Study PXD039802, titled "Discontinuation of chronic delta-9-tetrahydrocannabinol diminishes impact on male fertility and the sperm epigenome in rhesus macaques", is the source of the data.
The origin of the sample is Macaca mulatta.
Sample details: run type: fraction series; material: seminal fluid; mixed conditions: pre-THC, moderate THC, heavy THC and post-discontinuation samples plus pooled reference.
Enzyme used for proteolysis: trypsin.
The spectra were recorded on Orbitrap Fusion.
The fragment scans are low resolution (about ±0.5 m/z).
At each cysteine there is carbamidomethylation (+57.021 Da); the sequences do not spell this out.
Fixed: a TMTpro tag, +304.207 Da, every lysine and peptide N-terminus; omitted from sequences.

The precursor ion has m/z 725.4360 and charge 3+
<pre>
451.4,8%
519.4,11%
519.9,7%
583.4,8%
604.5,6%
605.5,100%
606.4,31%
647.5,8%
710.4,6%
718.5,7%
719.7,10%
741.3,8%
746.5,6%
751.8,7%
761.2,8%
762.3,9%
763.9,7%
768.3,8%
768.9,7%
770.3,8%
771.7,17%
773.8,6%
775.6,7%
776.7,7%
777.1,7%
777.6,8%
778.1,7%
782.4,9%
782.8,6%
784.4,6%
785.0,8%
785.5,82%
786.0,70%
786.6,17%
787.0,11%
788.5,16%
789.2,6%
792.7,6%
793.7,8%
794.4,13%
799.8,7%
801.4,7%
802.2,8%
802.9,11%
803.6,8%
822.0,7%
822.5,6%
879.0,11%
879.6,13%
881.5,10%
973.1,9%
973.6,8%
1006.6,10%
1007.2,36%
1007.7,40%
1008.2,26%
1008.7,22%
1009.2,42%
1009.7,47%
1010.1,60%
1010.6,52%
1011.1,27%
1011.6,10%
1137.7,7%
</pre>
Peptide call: LNWYQQKPGK
How sure: near certain
Not ruled out: none found
Molecular formula: C83[13C]21H163N19[15N]6O24; Explained intensity: 32%; Backbone bonds with an ion: 8 of 9; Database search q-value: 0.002; Precursor neutral mass: 2173.286 Da
Peak identities: {"451.4": "y1", "605.5": "y3", "519.4": "y4++", "583.4": "y5++", "647.5": "y6++", "822.0": "y8++", "879.0": "y9++", "718.5": "b3", "881.5": "b4", "1009.7": "b5", "1137.7": "b6", "785.5": "b7++", "719.7": "parent-H2O+++", "606.4": "y3 isotope"}